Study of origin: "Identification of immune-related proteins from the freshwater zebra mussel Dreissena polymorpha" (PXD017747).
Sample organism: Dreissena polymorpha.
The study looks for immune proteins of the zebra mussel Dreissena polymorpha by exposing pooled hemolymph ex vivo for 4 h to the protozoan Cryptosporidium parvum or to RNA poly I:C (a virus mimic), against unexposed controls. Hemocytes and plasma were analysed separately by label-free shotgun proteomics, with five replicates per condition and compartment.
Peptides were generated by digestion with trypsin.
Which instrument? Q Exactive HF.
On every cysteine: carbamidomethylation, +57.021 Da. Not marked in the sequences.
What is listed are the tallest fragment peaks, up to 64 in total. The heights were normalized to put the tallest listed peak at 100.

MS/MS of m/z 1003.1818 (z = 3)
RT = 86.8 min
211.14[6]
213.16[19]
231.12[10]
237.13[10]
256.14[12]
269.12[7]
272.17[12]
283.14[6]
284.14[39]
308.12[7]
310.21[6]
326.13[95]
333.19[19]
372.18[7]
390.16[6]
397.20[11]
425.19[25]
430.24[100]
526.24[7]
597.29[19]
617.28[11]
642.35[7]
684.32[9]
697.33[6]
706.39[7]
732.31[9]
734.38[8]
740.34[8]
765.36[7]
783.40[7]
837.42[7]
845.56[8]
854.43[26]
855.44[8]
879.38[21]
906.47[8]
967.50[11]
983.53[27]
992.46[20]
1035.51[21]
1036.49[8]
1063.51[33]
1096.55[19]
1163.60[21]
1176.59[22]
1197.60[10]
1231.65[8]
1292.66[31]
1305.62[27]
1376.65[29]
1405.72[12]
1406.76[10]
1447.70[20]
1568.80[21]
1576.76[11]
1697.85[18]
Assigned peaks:
333.19 → y2
430.24 → y3
272.17 → y4++
706.39 → y5
906.47 → y7
1035.51 → y8
1163.60 → y9
1292.66 → y10
1405.72 → y11
1568.80 → y12
1697.85 → y13
326.13 → b3
425.19 → b4
526.24 → b5
597.29 → b6
684.32 → b7
783.40 → b8
854.43 → b9
967.50 → b10
1096.55 → b11
1197.60 → b12
308.12 → b3-H2O
765.36 → b8-H2O
397.20 → a4
211.14 → int(LP)
237.13 → int(HV)
256.14 → int(PW-CO)
284.14 → int(PW)
Ranked matches:
1. MGHVTASVALETLEYLEKEAEYLPWK (prob. 0.90)
Elemental formula: C138H211N31O42S
Error: +6.2 ppm
Intensity explained: 62%
Precursor neutral mass: 3006.524 Da
Stretches of unproven order: M1-H3, A20-E21, W25-K26